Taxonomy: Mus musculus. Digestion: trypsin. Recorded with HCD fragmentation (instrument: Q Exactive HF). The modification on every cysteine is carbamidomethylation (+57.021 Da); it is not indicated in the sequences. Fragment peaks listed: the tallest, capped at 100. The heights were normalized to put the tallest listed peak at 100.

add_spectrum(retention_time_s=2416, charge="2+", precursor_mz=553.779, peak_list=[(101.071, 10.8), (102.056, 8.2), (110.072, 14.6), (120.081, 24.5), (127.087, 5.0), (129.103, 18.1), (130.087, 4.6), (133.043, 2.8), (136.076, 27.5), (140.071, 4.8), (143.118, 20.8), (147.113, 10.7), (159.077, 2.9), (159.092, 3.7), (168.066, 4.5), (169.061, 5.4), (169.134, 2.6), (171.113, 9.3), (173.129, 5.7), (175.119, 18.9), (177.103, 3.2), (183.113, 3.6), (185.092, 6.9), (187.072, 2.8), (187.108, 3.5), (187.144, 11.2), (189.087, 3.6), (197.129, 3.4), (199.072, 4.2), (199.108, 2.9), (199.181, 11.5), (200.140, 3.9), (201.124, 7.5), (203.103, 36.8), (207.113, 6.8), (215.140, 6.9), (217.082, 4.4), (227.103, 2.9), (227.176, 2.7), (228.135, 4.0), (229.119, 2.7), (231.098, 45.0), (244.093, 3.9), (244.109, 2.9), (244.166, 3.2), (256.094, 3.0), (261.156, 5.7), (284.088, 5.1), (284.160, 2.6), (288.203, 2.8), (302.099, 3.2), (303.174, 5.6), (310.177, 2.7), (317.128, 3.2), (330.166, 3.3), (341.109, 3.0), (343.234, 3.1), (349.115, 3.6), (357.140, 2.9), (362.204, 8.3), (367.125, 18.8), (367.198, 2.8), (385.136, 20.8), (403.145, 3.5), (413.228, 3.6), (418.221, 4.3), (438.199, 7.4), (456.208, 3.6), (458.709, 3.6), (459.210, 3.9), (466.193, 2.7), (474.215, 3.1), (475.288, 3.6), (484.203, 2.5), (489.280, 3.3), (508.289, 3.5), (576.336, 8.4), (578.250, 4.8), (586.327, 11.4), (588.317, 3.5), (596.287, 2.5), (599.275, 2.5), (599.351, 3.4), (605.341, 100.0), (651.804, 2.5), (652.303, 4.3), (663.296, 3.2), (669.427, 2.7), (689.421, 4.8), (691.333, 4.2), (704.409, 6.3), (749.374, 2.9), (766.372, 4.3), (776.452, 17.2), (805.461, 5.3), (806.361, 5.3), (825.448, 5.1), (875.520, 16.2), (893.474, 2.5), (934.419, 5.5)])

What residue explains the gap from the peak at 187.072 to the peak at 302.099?
Measured gap 115.027 versus residue mass 115.027: a match to aspartate (D).

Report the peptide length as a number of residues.
10 residues long.

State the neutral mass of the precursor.
Evaluating 2 × (m/z − 1.00728) gives 1105.543 Da.

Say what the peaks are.
175.119 [y1 +R]; 508.289 [y4 +SFV]; 605.341 [y5 +P]; 303.174 [y5(2+)]; 704.409 [y6 +V]; 805.461 [y7 +T]; 187.072 [b2 +EG]; 302.099 [b3 +D]; 403.145 [b4 +T]; 588.317 [y5-NH3]; 169.061 [b2-H2O]; 284.088 [b3-H2O]; 385.136 [b4-H2O]; 484.203 [b5-H2O]; 102.056 [a1]; 159.077 [a2]; 284.160 [int. VPS]; 120.081 [imm(F)]

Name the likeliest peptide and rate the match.
EGDTVPSFVR
Probability correct: 99%
Likely interfering peptide: TEVSLTLTNK, 2+, precursor 553.31. Ions: 147.113 [y1]; 231.098 [b2]; 261.156 [y2]; 330.166 [b3]; 362.204 [y3]; 475.288 [y4]; 576.336 [y5]; 689.421 [y6]; 776.452 [y7]; 875.520 [y8]